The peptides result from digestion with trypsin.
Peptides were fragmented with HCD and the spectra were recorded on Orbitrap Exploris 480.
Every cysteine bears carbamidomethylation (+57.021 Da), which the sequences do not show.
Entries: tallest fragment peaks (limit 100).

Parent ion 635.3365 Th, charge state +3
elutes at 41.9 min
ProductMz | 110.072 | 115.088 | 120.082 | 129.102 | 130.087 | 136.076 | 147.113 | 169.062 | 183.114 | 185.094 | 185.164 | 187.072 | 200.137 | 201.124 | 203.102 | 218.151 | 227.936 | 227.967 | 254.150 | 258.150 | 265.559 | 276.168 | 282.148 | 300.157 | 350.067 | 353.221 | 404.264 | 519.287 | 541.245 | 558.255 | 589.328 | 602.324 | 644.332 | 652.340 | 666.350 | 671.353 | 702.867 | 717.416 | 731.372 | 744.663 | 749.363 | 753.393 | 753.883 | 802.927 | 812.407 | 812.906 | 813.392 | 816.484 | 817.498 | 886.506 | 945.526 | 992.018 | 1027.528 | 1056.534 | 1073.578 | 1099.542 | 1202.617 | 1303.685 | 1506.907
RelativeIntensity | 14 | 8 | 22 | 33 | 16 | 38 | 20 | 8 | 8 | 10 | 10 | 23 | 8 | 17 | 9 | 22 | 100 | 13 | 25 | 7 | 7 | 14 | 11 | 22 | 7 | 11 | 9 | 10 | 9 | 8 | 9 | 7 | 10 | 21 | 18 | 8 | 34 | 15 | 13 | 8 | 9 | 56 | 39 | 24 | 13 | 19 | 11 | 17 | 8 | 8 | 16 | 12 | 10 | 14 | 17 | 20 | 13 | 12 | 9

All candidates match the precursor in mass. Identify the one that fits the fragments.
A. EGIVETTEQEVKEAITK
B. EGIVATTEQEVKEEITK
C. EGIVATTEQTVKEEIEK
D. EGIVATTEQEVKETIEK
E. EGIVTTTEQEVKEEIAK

E: EGIVTTTEQEVKEEIAK.

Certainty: 99%
Fragment matches: {"147.113": "y1+", "218.151": "y2+", "589.328": "y5+", "717.416": "y6+", "816.484": "y7+", "945.526": "y8+", "1073.578": "y9+", "1202.617": "y10+", "1303.685": "y11+", "652.340": "y11++", "702.867": "y12++", "753.393": "y13++", "802.927": "y14++", "187.072": "b2+", "300.157": "b3+", "129.102": "y1-H2O+", "130.087": "y1-NH3+", "201.124": "y2-NH3+", "169.062": "b2-H2O+", "282.148": "b3-H2O+", "813.392": "b8-H2O+"}